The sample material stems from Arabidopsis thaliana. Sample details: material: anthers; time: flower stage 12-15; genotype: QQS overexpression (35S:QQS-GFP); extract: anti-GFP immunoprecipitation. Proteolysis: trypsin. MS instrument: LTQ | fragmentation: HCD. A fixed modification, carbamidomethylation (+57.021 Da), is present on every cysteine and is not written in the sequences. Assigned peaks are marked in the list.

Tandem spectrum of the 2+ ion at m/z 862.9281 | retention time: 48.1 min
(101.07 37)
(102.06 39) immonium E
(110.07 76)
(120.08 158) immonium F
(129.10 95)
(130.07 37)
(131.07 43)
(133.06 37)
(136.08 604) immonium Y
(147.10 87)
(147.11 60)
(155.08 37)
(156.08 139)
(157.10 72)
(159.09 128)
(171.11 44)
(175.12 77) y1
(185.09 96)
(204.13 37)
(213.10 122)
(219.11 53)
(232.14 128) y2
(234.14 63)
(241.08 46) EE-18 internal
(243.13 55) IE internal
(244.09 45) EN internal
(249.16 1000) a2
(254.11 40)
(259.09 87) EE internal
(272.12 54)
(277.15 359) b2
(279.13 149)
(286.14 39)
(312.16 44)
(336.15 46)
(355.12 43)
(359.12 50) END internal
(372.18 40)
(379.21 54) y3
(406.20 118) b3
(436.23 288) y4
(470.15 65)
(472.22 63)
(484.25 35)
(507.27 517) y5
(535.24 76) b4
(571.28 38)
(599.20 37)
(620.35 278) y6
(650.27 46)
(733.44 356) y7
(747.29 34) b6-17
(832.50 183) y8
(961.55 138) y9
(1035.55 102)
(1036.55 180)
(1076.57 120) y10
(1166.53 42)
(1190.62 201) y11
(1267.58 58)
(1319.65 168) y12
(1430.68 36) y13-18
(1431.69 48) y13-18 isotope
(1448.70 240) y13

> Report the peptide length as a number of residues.
The peptide has 15 residues.

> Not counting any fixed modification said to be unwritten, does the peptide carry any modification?
No modifications to list.

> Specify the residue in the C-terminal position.
R (arginine).

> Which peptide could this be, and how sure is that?
YIEENDEVLIAGFGR (very high)